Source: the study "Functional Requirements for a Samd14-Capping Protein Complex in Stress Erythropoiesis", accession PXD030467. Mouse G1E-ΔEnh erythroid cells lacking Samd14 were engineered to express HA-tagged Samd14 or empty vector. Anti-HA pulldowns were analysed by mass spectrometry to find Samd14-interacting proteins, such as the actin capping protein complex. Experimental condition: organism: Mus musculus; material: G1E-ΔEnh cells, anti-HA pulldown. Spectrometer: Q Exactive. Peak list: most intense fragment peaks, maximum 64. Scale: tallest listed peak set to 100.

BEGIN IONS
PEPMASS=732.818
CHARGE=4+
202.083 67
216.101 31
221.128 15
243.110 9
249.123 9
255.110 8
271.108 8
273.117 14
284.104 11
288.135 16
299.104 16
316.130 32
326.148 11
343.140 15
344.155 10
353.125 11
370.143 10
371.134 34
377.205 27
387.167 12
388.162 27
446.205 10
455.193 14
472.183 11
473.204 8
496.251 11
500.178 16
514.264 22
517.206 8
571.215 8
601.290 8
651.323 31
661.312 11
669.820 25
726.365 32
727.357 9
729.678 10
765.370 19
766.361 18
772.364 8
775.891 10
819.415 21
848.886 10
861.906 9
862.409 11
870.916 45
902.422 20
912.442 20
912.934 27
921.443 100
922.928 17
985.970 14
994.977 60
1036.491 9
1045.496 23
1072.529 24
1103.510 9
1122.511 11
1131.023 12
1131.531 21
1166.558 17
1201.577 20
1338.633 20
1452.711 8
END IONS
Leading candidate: SNWEAGNT(ph)FTCSVLHEGLHNHHTEK (70%) or SNWEAGNTFT(ph)CSVLHEGLHNHHTEK (20%)
Positional isomers that this scan does not fully resolve.
Neutral mass: 2927.243 Da
Matched peaks for the leading candidate: b2 (202.08), internal AGN (243.11), y4-17(2+) (249.12), internal WE-28 (288.14), internal WE (316.13), b3-17 (371.13), y3 (377.21), internal WEA (387.17), b3 (388.16), y4-18 (496.25), b4-17 (500.18), y4 (514.26), b4 (517.21), b5-17 (571.22), y10(2+) (601.29), y5 (651.32), y11-17(2+) (661.31), y11(2+) (669.82), y12(2+) (726.37), y6 (765.37), y6 isotope (766.36), y13(2+) (775.89), y14(2+) (819.42), y15-18(2+) (861.91), y15-17(2+) (862.41), y15(2+) (870.92), y7 (902.42), y16-18(2+) (912.44), y16-17(2+) (912.93), y16(2+) (921.44), y17-18(2+) (985.97), y17(2+) (994.98), y18-98(2+) (1036.49), y9 (1072.53), y10 (1201.58), y11 (1338.63)